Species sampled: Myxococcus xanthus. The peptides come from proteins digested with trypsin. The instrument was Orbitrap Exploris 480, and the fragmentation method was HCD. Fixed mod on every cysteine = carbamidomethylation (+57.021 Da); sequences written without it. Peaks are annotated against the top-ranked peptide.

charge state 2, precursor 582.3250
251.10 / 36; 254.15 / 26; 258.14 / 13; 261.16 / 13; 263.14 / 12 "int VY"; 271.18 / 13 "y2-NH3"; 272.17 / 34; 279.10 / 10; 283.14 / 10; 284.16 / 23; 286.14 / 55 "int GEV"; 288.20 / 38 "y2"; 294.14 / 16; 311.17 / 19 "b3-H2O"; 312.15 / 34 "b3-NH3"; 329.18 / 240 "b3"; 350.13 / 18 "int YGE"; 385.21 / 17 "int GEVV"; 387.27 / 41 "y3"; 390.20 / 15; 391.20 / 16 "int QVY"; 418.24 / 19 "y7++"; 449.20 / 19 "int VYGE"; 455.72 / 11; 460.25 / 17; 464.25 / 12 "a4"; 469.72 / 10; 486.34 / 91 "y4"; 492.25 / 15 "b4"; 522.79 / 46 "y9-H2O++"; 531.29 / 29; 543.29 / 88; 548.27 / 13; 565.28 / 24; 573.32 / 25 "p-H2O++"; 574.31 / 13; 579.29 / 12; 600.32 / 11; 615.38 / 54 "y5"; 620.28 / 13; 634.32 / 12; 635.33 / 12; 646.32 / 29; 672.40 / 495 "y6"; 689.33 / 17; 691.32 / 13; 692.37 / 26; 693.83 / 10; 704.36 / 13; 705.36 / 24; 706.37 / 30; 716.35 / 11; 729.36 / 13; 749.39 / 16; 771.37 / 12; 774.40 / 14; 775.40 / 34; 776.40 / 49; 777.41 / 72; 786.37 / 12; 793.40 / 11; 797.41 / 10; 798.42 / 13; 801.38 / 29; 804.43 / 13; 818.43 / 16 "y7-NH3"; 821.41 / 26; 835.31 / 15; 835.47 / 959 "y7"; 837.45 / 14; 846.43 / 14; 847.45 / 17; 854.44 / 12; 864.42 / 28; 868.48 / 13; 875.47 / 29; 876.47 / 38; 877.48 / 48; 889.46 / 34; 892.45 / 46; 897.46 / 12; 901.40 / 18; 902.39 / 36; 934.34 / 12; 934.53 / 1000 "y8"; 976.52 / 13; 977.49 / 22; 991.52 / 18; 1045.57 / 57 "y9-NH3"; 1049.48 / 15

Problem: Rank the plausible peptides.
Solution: TQVYGEVVLR, probability 0.99
Probable co-eluting peptide: DLRDVPTVTVDAPSTR (3+), giving y4 460.25, y5 531.29, y6 646.32, b7 797.41, y8 846.43